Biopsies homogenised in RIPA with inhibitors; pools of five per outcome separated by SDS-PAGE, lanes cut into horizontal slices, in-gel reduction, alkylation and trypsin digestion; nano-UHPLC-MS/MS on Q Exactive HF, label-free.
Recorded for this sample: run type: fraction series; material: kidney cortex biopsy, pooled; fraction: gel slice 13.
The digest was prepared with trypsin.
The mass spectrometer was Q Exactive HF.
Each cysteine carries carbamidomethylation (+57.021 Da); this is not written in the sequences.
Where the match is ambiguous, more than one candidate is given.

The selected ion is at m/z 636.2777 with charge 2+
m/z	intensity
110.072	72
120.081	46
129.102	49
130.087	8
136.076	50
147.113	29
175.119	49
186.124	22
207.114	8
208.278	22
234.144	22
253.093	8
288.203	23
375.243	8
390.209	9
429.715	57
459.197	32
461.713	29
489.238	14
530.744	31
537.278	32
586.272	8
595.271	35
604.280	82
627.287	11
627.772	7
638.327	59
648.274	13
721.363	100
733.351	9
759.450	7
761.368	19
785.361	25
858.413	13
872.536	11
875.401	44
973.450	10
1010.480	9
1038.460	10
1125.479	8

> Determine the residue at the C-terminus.
Arginine, symbol R.

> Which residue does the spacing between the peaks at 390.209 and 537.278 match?
The gap is 147.069, which matches phenylalanine (F), residue mass 147.068.

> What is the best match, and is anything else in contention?
- FSDHM[Oxidation]TFSQR [99%]

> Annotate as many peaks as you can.
imm H	110.072
imm F	120.081
y1	175.119
a2	207.114
y3	390.209
y7-64^2	429.715
y7^2	461.713
y4	537.278
precursor-64^2	604.280
y5	638.327
y6-64	721.363
y6	785.361
y8-64	973.450

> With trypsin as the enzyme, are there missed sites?
Count: 0.